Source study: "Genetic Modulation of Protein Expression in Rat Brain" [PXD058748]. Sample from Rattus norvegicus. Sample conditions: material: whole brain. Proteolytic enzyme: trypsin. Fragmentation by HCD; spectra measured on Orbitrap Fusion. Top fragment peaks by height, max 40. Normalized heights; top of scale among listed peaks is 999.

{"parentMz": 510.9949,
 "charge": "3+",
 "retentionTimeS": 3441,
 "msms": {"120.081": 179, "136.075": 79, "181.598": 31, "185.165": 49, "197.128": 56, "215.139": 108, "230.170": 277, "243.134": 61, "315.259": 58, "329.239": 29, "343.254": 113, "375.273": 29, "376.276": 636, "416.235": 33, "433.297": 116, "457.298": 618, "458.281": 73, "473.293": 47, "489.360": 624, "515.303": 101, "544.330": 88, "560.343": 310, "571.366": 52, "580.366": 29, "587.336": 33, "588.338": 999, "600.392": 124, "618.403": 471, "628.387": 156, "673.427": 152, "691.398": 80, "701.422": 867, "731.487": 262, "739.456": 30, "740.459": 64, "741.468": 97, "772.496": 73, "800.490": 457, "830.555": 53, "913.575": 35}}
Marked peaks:
  376.276 y1
  489.360 y2
  618.403 y3
  731.487 y4
  830.555 y5
  343.254 b1
  457.298 b2
  588.338 b3
  701.422 b4
  800.490 b5
  913.575 b6
  600.392 y3-H2O
  315.259 a1
  560.343 a3
  673.427 a4
  772.496 a5
  215.139 internal IE-CO
  243.134 internal IE
  230.170 whole tag
Best candidate: [+229.1629]-INMLVIELK[+229.1629] (confidence 0.99)
Modified residues: a TMT 6/10/11-plex tag on the N-terminus and a TMT 6/10/11-plex tag on K9; Calculated monoisotopic mass: 1529.9621 Da; Matched intensity: 81%; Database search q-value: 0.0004; Observed mass: 1529.963 Da